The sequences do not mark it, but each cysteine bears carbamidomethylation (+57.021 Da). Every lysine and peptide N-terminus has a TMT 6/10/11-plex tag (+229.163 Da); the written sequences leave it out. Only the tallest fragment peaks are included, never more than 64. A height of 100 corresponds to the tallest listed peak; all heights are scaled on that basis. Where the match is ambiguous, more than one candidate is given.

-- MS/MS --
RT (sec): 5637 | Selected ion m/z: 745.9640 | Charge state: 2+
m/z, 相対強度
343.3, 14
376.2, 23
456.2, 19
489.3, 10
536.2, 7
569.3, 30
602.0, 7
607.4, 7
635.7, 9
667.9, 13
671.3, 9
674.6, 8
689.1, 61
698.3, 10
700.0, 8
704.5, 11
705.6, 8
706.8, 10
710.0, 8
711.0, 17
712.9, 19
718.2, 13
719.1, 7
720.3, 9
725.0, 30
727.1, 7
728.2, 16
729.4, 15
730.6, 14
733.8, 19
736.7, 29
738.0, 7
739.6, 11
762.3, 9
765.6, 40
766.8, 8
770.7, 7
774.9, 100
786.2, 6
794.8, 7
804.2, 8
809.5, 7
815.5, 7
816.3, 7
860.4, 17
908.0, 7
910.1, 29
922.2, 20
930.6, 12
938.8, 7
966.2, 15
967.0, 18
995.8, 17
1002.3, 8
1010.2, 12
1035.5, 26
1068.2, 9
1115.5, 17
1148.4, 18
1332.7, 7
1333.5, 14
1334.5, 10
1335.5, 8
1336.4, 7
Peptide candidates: {"LLLCCLLK": 0.99}
Formula: C62[13C]8H125N13[15N]2O15S2; Monoisotopic mass: 1489.9130 Da; Precursor mass error: +0.3 ppm; Intensity explained: 23%; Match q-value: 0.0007; Observed mass: 1489.913 Da; Stretches of unproven order: C5-L6
Ions assigned: 343.3 -> b(1), 376.2 -> y(1), 456.2 -> b(2), 489.3 -> y(2), 569.3 -> b(3), 736.7 -> prec-18(2+), 762.3 -> y(4), 922.2 -> y(5), 1002.3 -> b(6), 1035.5 -> y(6), 1115.5 -> b(7), 1148.4 -> y(7)

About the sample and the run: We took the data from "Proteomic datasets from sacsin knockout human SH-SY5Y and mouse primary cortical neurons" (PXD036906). Material from Mus musculus was analysed. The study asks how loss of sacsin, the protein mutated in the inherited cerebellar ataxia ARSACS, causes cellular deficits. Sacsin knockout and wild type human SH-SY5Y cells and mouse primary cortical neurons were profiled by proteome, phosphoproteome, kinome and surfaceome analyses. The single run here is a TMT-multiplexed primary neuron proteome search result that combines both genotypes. Proteins were proteolysed with trypsin. Fragmentation used: CID. The fragment scans are low resolution (about ±0.5 m/z).